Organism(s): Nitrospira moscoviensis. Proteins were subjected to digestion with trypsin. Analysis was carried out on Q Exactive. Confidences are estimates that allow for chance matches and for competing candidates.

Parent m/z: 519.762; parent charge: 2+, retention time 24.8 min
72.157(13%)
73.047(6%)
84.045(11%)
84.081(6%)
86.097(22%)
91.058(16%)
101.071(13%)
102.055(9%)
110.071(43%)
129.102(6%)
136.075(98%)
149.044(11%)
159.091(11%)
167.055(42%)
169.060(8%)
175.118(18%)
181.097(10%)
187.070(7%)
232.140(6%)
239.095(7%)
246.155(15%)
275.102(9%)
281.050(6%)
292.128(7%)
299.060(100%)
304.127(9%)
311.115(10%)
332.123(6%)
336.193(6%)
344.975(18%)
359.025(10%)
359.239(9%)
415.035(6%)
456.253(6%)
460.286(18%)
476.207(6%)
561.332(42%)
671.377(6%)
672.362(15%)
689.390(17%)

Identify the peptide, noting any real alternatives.
EGYQTTLAR
Confidence in the match: 99%

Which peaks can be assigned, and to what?
E-H2O immonium: 84.045
L/I immonium: 86.097
Q immonium: 101.071
a1: 102.055
Y immonium: 136.075
b2-H2O: 169.060
y1: 175.118
b2: 187.070
y2: 246.155
int YQ: 292.128
b3-H2O: 332.123
y6-H2O^2+: 336.193
y3: 359.239
y4: 460.286
y5: 561.332
y6-H2O: 671.377
y6-NH3: 672.362
y6: 689.390

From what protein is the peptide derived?
Alkaline phosphatase synthesis transcriptional regulatory protein PhoP (phoP, A0A0K2GJF5), residues 29 to 37.

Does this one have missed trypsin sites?
Count: 0.

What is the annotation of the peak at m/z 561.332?
The signal at m/z 561.332 corresponds to y5, namely the last 5 residues (TTLAR), charge 1+.